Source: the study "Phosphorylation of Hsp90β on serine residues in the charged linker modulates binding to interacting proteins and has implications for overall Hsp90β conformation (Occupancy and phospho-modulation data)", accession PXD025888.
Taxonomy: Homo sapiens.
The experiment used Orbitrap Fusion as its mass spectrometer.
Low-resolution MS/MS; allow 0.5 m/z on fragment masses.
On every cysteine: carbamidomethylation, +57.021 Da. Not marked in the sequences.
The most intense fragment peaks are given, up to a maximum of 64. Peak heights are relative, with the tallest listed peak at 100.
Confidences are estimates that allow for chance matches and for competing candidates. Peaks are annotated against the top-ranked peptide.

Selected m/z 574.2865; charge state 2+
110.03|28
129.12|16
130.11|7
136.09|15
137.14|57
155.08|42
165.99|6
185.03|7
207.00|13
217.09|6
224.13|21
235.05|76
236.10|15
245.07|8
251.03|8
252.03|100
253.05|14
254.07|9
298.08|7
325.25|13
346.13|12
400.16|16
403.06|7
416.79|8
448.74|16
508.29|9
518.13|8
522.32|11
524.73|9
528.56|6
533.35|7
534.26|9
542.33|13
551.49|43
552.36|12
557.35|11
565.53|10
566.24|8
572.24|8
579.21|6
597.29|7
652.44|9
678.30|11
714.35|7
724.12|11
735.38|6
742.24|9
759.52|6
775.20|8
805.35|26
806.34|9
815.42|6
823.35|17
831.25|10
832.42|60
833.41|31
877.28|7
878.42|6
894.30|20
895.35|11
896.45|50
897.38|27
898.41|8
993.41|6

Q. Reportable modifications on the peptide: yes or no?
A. Yes. Modification list: oxidation on M4 and a heavy SILAC label on K10.

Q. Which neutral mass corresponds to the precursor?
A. It comes to 1146.558 Da, via (m/z − 1.00728) × 2.

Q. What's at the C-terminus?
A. K (lysine).

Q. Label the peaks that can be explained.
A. 155.08 -> y1 +K[Label:13C(6)15N(2)] | 325.25 -> y3 +AV | 551.49 -> y5 +PE | 652.44 -> y6 +T | 400.16 -> y7 2+ +M[Oxidation] | 896.45 -> y8 +P | 448.74 -> y8 2+ | 252.03 -> b2 +NH | 597.29 -> b5 +PM[Oxidation]T | 823.35 -> b7 +PE | 894.30 -> b8 +A | 993.41 -> b9 +V | 137.14 -> y1-H2O | 533.35 -> y5-H2O | 534.26 -> y5-NH3 | 235.05 -> b2-NH3 | 579.21 -> b5-H2O | 805.35 -> b7-H2O | 877.28 -> b8-NH3 | 224.13 -> a2 | 565.53 -> precursor-H2O 2+ | 110.03 -> Imm-H | 552.36 -> y5 13C | 895.35 -> b8 13C | 897.38 -> y8 13C

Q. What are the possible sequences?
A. NHPM[Oxidation]TPEAVK[Label:13C(6)15N(2)], probability 99%

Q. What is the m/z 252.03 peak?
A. m/z 252.03 corresponds to b2, i.e. the first 2 residues (NH), charge 1+.

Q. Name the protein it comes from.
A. Peroxisomal multifunctional enzyme type 2 (HSD17B4, P51659), residues 261 to 270.